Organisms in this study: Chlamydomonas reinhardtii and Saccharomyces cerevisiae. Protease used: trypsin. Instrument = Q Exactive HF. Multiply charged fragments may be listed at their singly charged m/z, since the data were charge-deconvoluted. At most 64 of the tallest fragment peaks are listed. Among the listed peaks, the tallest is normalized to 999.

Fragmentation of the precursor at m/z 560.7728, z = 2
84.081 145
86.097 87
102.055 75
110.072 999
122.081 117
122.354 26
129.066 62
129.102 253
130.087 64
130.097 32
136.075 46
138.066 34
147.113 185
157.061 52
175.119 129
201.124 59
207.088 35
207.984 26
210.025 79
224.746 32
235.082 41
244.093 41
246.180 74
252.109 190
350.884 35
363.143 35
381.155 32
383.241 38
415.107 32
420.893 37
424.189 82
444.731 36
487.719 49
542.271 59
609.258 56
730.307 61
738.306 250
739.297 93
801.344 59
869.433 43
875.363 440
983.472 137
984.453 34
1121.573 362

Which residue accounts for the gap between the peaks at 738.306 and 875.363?
Observed 137.057, residue mass 137.059, matched to histidine (H).

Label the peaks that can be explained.
- y1, 147.113
- y2, 246.180
- y3, 383.241
- y7, 869.433
- y8, 983.472
- b2, 252.109
- b3, 381.155
- b5, 609.258
- b6, 738.306
- b7, 875.363
- b8^2+, 487.719
- y1-H2O, 129.102
- y1-NH3, 130.087
- b2-NH3, 235.082
- b3-H2O, 363.143
- internal NE, 244.093
- immonium K-NH3, 84.081
- immonium E, 102.055
- immonium H, 110.072

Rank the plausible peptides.
HNEVEEHVK
Chance of being right: 99%

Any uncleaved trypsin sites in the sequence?
No, none.

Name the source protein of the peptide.
Myosin tail region-interacting protein MTI1 (BBC1, P47068, Saccharomyces cerevisiae), residues 770 to 778.

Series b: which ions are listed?
b2, b3, b5, b6, b7 and b8.

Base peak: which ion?
The peak at m/z 110.072 is immonium H: the immonium ion of histidine.